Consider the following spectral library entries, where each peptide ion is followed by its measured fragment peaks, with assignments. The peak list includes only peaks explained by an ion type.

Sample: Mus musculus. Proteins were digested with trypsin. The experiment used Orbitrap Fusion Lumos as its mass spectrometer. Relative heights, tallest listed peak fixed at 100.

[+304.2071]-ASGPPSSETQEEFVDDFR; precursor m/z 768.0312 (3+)
120.081, 15 "imm. F" | 155.081, 2 "GP internal" | 157.097, 2 "PS-CO internal" | 158.092, 6 "y1-NH3" | 167.081, 2 "PS-H2O internal" | 175.119, 26 "y1" | 185.092, 4 "PS internal" | 199.071, 3 "SE-H2O internal"
212.103, 3 "TQ-H2O internal" | 217.082, 3 "SE internal" | 230.113, 6 "TQ internal" | 305.160, 7 "y2-NH3" | 305.214, 15 "tag ion" | 322.187, 67 "y2" | 348.256, 7 "a1" | 376.251, 15 "b1"
437.214, 11 "y3" | 463.283, 17 "b2" | 502.294, 9 "b3-H2O" | 520.304, 100 "b3" | 552.240, 7 "y4" | 617.357, 13 "b4" | 651.309, 9 "y5" | 773.446, 5 "a6"
783.430, 4 "b6-H2O" | 798.377, 12 "y6" | 801.440, 10 "b6" | 870.462, 4 "b7-H2O" | 888.474, 3 "b7" | 909.410, 3 "y7-H2O" | 927.418, 13 "y7" | 999.507, 2 "b8-H2O"
1017.514, 6 "b8" | 1056.460, 12 "y8" | 1167.491, 3 "y9-NH3" | 1184.514, 3 "y9" | 1285.564, 4 "y10"
Conf.: very high

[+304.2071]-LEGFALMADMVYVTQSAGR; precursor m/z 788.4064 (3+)
120.080, 34 "imm. F" | 136.075, 27 "imm. Y" | 158.092, 4 "y1-NH3" | 175.119, 14 "y1" | 183.112, 4 "VT-H2O internal" | 198.087, 4 "QS-H2O internal" | 201.123, 6 "VT internal" | 216.097, 6 "QS internal"
230.113, 4 "TQ internal" | 232.140, 6 "y2" | 235.143, 4 "VY-CO internal" | 263.139, 7 "VY internal" | 303.177, 4 "y3" | 305.214, 16 "tag ion" | 318.111, 12 "MAD internal" | 390.209, 8 "y4"
418.298, 20 "b1" | 518.268, 5 "y5" | 547.340, 7 "b2" | 604.362, 18 "b3" | 619.315, 23 "y6" | 718.384, 22 "y7" | 723.436, 8 "a4" | 751.430, 36 "b4"
794.472, 5 "a5" | 822.467, 100 "b5" | 881.446, 64 "y8" | 907.554, 4 "a6" | 935.551, 60 "b6" | 980.515, 22 "y9" | 1066.589, 5 "b7" | 1111.555, 12 "y10"
1226.582, 14 "y11" | 1252.654, 15 "b9" | 1297.618, 10 "y12" | 1428.659, 4 "y13"
Conf.: very high

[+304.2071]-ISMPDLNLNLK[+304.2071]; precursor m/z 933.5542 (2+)
185.092, 5 "PD-CO internal" | 200.139, 5 "LN-CO internal" | 201.123, 4 "DL-CO internal" | 213.087, 16 "PD internal" | 228.134, 15 "LN internal" | 229.118, 5 "DL internal" | 305.214, 88 "tag ion" | 326.170, 13 "PDL internal"
342.177, 4 "NLN internal" | 343.160, 4 "DLN internal" | 390.303, 51 "a1" | 418.298, 100 "b1" | 440.213, 22 "PDLN internal" | 451.319, 80 "y1" | 455.261, 4 "LNLN internal" | 477.334, 10 "a2"
487.321, 26 "b2-H2O" | 505.329, 80 "b2" | 553.297, 10 "PDLNL internal" | 564.403, 28 "y2" | 608.374, 24 "a3" | 618.359, 19 "b3-H2O" | 636.370, 41 "b3" | 661.418, 4 "y3-NH3"
667.338, 9 "PDLNLN internal" | 678.445, 28 "y3" | 791.529, 12 "y4" | 848.448, 39 "b5" | 905.570, 12 "y5" | 961.532, 11 "b6" | 1018.654, 11 "y6" | 1075.574, 18 "b7"
1188.656, 7 "b8" | 1213.712, 4 "y8-NH3" | 1230.732, 19 "y8" | 1302.694, 10 "b9" | 1415.790, 4 "b10"
Conf.: very high

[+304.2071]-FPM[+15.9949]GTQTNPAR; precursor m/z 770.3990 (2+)
175.118, 25 "y1" | 229.129, 5 "y2-NH3" | 305.214, 26 "tag ion" | 326.182, 25 "y3-NH3" | 343.208, 19 "y3" | 424.287, 88 "a1" | 440.225, 18 "y4-NH3" | 452.282, 63 "b1"
457.251, 21 "y4" | 541.272, 6 "y5-NH3" | 558.298, 7 "y5" | 632.372, 4 "b3-CH4SO" | 686.357, 17 "y6" | 787.403, 5 "y7" | 790.440, 4 "b5-CH4SO" | 844.426, 21 "y8"
927.462, 6 "y9-CH4SO" | 1024.515, 100 "y10-CH4SO" | 1088.515, 4 "y10"
Conf.: very high